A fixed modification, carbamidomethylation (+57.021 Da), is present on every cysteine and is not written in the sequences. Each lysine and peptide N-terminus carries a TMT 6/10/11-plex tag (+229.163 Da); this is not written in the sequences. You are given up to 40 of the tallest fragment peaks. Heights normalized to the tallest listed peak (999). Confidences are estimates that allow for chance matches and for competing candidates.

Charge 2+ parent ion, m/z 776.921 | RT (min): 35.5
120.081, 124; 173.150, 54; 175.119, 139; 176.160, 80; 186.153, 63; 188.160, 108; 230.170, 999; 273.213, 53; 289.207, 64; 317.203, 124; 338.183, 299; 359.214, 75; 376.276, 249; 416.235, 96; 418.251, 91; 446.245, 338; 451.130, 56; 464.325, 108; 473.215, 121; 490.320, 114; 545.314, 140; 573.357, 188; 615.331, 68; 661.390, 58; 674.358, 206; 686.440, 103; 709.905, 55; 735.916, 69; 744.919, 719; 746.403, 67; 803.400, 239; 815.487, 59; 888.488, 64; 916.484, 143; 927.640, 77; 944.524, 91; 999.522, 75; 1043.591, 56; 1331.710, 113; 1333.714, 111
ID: SEVEELM[+15.9949]NK
P(correct): 0.99
Chemical formula: C60[13C]8H115N13[15N]2O23S; Theoretical neutral mass: 1551.8220 Da; Bond coverage: 8 of 8; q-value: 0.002; Observed mass: 1551.827 Da
Fragment matches:
230.170	intact tag
289.207	a1
317.203	b1
376.276	y1
418.251	a2
446.245	b2
490.320	y2
545.314	b3
573.357	y3-CH4SO
674.358	b4
686.440	y4-CH4SO
744.919	precursor-CH4SO 2+
803.400	b5
815.487	y5-CH4SO
888.488	a6
916.484	b6
944.524	y6-CH4SO
999.522	b7-CH4SO
1043.591	y7-CH4SO

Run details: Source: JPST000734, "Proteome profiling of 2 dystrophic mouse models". Sample species: Mus musculus. The sample: strain: C57BL/6 background; material: tibialis anterior muscle; health: mixed: healthy and Duchenne muscular dystrophy models; time: 16 weeks of age; multiplexed genotypes: wild type, mdx, mdx52 (3 mice each); fraction: IEF fraction 33. Protease for the digest: trypsin. Tandem mass spectra were obtained on Q Exactive by means of HCD fragmentation.